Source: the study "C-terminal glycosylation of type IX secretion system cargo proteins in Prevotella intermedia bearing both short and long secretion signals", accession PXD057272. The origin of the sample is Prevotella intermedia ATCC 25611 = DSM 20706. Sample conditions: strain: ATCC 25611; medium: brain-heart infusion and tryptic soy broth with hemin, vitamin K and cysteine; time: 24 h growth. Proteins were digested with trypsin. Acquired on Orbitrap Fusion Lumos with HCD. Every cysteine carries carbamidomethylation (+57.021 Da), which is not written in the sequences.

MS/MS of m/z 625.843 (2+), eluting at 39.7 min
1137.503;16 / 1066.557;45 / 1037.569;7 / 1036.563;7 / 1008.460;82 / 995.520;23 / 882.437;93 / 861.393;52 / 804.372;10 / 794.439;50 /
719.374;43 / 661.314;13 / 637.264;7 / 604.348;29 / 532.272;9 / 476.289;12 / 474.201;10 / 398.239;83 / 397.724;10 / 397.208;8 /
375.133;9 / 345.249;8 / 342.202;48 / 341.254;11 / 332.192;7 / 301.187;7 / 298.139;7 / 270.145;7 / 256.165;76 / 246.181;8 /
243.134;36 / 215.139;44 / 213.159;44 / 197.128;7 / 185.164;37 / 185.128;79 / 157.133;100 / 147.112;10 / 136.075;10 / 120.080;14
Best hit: AIAIYDQMVVK (99%)
Formula: C57H95N13O16S | Calculated monoisotopic mass: 1249.6740 Da | Backbone bonds with an ion: 9 of 10 | Measured neutral mass: 1249.671 Da | Order not shown by the fragments: A1-I2
Peak labels:
| m/z | ion |
|---|---|
| 136.075 | imm(Y) |
| 147.112 | y1+ |
| 157.133 | a2+ |
| 185.128 | b2+ |
| 246.181 | y2+ |
| 256.165 | b3+ |
| 345.249 | y3+ |
| 375.133 | int(DQM) |
| 474.201 | int(DQMV) |
| 476.289 | y4+ |
| 604.348 | y5+ |
| 719.374 | y6+ |
| 882.437 | y7+ |
| 995.520 | y8+ |
| 1066.557 | y9+ |